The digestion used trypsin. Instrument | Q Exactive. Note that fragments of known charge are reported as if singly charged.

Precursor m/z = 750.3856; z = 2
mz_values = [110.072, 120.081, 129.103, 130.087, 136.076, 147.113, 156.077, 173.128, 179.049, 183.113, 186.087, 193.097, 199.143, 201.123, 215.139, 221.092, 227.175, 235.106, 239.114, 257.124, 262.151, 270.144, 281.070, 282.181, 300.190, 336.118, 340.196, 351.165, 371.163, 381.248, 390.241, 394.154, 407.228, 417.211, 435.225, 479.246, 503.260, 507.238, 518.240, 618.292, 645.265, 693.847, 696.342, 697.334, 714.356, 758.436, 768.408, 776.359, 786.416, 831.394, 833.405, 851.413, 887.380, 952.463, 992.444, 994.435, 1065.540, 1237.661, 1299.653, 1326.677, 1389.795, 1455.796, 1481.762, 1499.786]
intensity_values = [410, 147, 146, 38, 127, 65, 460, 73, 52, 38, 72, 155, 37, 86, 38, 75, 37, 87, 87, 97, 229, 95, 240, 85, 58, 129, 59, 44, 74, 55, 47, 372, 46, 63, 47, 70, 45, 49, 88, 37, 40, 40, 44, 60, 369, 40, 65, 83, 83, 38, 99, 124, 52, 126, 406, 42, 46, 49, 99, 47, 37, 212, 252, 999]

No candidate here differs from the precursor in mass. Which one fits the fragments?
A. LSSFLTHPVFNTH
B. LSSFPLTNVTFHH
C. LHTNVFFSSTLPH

A fits best. Matched ions (b and y): 13 for A, 6 for B and 2 for C.

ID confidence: 99%
Ions assigned: immonium H at 110.072; immonium F at 120.081; y1 at 156.077; a2 at 173.128; b2-18 at 183.113; b2 at 201.123; y2-18 at 239.114; y2 at 257.124; b3-18 at 270.144; y3 at 371.163; a4 at 407.228; b4-18 at 417.211; b4 at 435.225; y4 at 518.240; y12(2+) at 693.847; y6-18 at 696.342; y6-17 at 697.334; y6 at 714.356; b7-18 at 768.408; b7 at 786.416; y7-18 at 833.405; y7 at 851.413; y8 at 952.463; y9 at 1065.540; y11 at 1299.653; b12-18 at 1326.677